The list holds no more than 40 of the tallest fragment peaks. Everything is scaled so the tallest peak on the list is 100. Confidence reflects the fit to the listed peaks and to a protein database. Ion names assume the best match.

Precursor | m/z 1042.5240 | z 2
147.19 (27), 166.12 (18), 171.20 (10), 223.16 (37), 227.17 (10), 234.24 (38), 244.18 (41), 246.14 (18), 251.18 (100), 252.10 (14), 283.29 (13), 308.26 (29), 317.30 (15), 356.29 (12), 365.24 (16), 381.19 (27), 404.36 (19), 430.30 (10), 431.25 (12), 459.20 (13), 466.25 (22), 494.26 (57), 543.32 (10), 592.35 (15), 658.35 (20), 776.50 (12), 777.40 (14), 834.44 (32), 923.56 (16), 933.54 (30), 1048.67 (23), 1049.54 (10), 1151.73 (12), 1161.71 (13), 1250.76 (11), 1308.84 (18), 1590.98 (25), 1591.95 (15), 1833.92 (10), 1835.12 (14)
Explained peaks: y1 +K (147.19), y2 +V (246.14), y3 +A (317.30), y4 +S (404.36), y6 +ST (592.35), y9 +GGA (777.40), y10 +G (834.44), y11 +V (933.54), y12 +D (1048.67), y13 +L (1161.71), y14 +F (1308.84), y17 +PAN (1590.98), y20 +GGE (1833.92), b2 +LH (251.18), b3 +G (308.26), b4 +G (365.24), b5 +E (494.26), b8 +PAN (776.50), b9 +F (923.56), b11 +LD (1151.73), b12 +V (1250.76), b2-NH3 (234.24), a2 (223.16), a5 (466.25), y12 13C (1049.54), y17 13C (1591.95)
Match: LHGGEPANFLDVGGGASTSAVK - near certain
Elemental formula: C90H142N26O31 | Precursor error: +0.0 ppm | Share of listed intensity explained: 74% | Backbone bonds with an ion: 15 of 21 | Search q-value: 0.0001 | Protein match: Succinate--CoA ligase [ADP-forming] subunit beta, mitochondrial (LOC551958, A0A7M7R874) | Protein positions: 725-746 | Species: Apis mellifera | Neutral mass: 2083.033 Da

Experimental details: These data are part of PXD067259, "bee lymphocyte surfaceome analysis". Biological source: Apis mellifera. The study maps the cell surface proteome (surfaceome) of honey bee hemocytes to catalogue proteins that mediate immune cell interactions. Hemocytes were shaved with trypsin to release surface peptides, which were analysed by shotgun proteomics alongside transcriptomics. Conditions of this sample: material: hemocytes; extract: cell-surface tryptic shaving peptides. The digesting enzyme was trypsin. Fragment spectra were generated by HCD and measured on Orbitrap Exploris 240. MS2 resolution: low (0.5 m/z tolerance).